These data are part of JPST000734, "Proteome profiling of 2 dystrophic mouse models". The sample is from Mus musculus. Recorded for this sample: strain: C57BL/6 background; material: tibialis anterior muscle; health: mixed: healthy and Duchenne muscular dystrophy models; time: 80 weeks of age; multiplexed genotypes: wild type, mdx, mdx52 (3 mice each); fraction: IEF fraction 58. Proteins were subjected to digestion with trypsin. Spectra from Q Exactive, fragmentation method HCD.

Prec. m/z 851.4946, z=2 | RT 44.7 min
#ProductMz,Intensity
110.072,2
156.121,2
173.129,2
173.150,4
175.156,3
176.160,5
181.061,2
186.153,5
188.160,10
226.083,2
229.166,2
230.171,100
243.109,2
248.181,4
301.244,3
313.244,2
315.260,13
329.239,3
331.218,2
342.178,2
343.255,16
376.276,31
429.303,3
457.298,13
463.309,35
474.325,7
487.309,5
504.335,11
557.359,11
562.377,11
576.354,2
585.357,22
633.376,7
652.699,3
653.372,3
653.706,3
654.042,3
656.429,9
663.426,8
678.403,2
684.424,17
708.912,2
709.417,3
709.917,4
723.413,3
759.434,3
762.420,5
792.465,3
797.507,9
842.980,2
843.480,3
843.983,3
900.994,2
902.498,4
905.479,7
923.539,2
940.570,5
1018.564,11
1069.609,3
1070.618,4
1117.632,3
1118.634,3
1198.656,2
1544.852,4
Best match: (+229.16)-LNQVLE(+14.02)EEQK(+229.16)
Conf.: 90%
PTMs: a TMT 6/10/11-plex tag on the N-terminus, methylation on E6 and a TMT 6/10/11-plex tag on K10
Precursor error: +1.9 ppm
Explained intensity: 67%
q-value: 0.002
Species: Mus musculus
Precursor neutral mass: 1700.975 Da
Order taken from the database: none
Assignments: 230.171 whole tag; 243.109 int(NQ); 315.260 a1; 342.178 int(NQV); 343.255 b1; 376.276 y1; 429.303 a2; 457.298 b2; 487.309 y2-NH3; 504.335 y2; 557.359 a3; 585.357 b3; 633.376 y3; 656.429 a4; 684.424 b4; 762.420 y4; 797.507 b5; 842.980 parent-NH3^2; 843.480 parent-NH3^2 iso1; 843.983 parent-NH3^2 iso2; 905.479 y5; 923.539 b6-NH3; 940.570 b6; 1018.564 y6; 1069.609 b7; 1070.618 b7 iso1; 1117.632 y7; 1118.634 y7 iso1; 1198.656 b8